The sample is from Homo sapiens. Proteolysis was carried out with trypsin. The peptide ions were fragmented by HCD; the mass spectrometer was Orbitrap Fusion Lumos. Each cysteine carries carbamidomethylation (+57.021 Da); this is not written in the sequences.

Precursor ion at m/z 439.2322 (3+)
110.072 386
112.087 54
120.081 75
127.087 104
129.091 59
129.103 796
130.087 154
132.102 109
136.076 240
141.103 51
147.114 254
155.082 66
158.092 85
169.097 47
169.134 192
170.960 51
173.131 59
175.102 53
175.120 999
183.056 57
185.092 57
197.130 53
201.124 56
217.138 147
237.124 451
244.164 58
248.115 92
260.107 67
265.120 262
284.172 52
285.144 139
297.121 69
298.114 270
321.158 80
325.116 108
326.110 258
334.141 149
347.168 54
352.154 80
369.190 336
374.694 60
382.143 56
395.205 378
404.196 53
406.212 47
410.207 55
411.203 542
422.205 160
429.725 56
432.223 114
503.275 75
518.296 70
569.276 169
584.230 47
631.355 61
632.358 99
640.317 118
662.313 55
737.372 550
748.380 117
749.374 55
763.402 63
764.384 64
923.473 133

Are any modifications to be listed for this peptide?
None.

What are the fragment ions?
y1 +R 175.120
y3 +QE 432.223
y4 +H 569.276
y4^2+ 285.144
y5 +A 640.317
y6 +P 737.372
y6^2+ 369.190
y8 +SV 923.473
y1-NH3 158.092
y7-NH3^2+ 410.207
TYS-H2O internal 334.141
TYS internal 352.154
immonium H 110.072
immonium R-NH3 112.087
immonium Y 136.076

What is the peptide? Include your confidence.
KTYSVPAHQER (0.99)

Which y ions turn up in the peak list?
y1, y3, y4, y5, y6 and y8.